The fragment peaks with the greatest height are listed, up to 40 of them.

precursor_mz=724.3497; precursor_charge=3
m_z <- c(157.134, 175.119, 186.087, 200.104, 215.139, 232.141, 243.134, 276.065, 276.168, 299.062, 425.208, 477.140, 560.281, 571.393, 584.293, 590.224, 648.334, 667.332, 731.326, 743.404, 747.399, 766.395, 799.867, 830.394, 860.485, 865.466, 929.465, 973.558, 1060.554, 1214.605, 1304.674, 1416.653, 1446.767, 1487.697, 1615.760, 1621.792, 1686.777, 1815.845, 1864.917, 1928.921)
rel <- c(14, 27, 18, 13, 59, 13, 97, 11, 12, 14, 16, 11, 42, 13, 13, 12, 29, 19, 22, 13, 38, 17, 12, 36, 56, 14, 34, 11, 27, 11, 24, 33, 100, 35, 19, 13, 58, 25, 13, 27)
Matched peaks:
175.119  y1 +R
232.141  y2 +G
584.293  y5 +GTH(cam)
731.326  y6 +M(ox)
830.394  y7 +V
929.465  y8 +V
1214.605  y11 +ADV
1416.653  y13 +SD
1487.697  y14 +A
1615.760  y15 +Q
1686.777  y16 +A
1815.845  y17 +E
1928.921  y18 +L
243.134  b2 +IE
766.395  y7-CH4SO
865.466  y8-CH4SO
799.867  y15-NH3++
1864.917  y18-CH4SO
667.332  b6-NH3
215.139  a2
200.104  internal AQ
Ranked matches:
* IELEAQASDADVVVM(ox)GTH(cam)GR, probability 70%
* none of these, probability 30%
Precursor neutral mass: 2170.027 Da

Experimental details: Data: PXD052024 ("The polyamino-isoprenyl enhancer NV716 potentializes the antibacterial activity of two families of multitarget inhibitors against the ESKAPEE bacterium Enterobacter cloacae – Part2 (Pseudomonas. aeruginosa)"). Taxonomy: Pseudomonas aeruginosa BWHPSA046. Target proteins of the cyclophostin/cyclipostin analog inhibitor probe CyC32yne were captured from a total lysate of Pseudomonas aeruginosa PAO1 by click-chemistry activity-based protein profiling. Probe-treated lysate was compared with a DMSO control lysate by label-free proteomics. Sample conditions: strain: PAO1; material: total cell lysate; extract: streptavidin enrichment of desthiobiotin-clicked proteins. Peptides were produced with trypsin as the protease. MS used: Q Exactive Plus. Fragments with a clear isotope pattern were recalculated as singly charged ions.